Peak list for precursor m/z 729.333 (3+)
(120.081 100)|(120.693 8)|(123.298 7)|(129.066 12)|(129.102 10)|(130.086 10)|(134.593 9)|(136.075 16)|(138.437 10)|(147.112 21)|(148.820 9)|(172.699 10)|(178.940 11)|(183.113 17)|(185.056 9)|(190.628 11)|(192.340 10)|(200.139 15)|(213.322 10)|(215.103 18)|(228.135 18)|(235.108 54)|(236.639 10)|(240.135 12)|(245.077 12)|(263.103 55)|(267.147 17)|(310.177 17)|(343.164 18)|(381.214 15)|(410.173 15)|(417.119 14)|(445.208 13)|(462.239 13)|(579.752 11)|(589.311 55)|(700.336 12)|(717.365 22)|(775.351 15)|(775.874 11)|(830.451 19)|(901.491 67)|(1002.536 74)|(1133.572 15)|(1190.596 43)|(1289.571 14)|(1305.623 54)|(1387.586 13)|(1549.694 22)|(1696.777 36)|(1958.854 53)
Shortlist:
- GAVDFFDEN[Deamidated]GMTALQHAAYK - 98%
Modified residues: deamidation on N9 | Calculated monoisotopic mass: 2184.9786 Da | Matched intensity: 78% | Bonds covered: 16 of 19 | Precursor neutral mass: 2184.977 Da
Peak labels: 120.081 [imm. F], 129.066 [b2], 129.102 [y1-H2O], 130.086 [y1-NH3], 136.075 [imm. Y], 147.112 [y1], 200.139 [a3], 215.103 [int VD], 228.135 [b3], 235.108 [int AY], 245.077 [int DE], 263.103 [int DF], 310.177 [y2], 343.164 [b4], 381.214 [y3], 410.173 [int DFF], 589.311 [y5], 700.336 [y6-NH3], 717.365 [y6], 775.351 [y14^2+], 830.451 [y7], 901.491 [y8], 1002.536 [y9], 1133.572 [y10], 1190.596 [y11], 1305.623 [y12], 1549.694 [y14], 1696.777 [y15], 1958.854 [y17]

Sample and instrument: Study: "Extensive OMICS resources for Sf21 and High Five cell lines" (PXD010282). Species listed for the study: Spodoptera frugiperda and Trichoplusia ni. The sample: strain: High Five; material: cells; extract: tryptic peptides, high pH reversed-phase prefractionated; method: MaxQuant Andromeda peak list, HCD FTMS. enzyme=trypsin. The software merged each recognised isotope cluster into one peak at charge 1.